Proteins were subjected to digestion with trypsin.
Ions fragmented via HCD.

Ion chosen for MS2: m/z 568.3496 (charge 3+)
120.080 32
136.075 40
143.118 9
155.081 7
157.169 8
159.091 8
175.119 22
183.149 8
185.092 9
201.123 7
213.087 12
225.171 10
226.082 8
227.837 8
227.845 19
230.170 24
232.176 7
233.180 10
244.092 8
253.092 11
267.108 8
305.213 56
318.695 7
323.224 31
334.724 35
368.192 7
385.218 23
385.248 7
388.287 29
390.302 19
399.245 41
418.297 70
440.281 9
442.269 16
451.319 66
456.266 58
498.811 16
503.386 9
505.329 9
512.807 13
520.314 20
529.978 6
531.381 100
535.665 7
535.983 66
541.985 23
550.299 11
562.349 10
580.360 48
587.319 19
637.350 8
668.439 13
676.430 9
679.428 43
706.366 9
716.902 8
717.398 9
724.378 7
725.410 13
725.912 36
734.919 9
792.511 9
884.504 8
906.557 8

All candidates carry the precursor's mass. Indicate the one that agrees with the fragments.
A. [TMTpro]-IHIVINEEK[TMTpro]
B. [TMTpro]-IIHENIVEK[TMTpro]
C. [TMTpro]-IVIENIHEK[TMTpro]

B

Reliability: 0.99
Labelled peaks:
- 451.319: y1 +K[TMTpro]
- 580.360: y2 +E
- 679.428: y3 +V
- 792.511: y4 +I
- 906.557: y5 +N
- 418.297: b1 +[TMTpro]-I
- 531.381: b2 +I
- 668.439: b3 +H
- 334.724: b3++
- 399.245: b4++ +E
- 456.266: b5++ +N
- 512.807: b6++ +I
- 562.349: y2-H2O
- 390.302: a1
- 503.386: a2
- 226.082: int. EN-H2O
- 244.092: int. EN
- 267.108: int. HE
- 305.213: intact tag